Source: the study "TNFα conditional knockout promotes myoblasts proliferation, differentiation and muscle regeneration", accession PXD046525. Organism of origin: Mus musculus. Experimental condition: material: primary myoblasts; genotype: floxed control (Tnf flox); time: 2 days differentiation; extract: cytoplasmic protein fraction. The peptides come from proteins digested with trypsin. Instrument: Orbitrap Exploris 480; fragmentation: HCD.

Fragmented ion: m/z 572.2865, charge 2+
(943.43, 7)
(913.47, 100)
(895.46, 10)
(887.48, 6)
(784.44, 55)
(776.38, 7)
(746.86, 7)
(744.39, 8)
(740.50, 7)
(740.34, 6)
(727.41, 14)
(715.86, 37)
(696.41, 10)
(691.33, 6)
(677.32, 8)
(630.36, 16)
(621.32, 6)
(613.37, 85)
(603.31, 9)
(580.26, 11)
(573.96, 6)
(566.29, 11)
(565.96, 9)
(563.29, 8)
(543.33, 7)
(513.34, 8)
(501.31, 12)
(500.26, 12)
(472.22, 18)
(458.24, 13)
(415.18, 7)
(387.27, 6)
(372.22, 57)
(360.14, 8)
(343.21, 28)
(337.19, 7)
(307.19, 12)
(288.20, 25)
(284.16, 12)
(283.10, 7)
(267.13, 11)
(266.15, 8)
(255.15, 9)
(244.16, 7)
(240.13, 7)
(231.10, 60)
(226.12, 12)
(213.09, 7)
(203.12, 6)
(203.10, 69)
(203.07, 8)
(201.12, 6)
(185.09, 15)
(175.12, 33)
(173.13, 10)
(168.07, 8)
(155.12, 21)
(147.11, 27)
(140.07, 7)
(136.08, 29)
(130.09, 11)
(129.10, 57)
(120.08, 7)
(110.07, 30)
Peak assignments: 175.12 is y1, 288.20 is y2, 387.27 is y3, 613.37 is y5, 307.19 is y5^2+, 727.41 is y6, 784.44 is y7, 913.47 is y8, 231.10 is b2, 360.14 is b3, 895.46 is y8-H2O, 213.09 is b2-H2O, 203.10 is a2, 563.29 is precursor-H2O^2+
Best candidate: TEEGNPEVLR
Estimated probability: 0.99
Mods: none
Formula: C47H78N14O19
Monoisotopic mass: 1142.5568 Da
Precursor error: +1.5 ppm
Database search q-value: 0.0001
Neutral mass: 1142.558 Da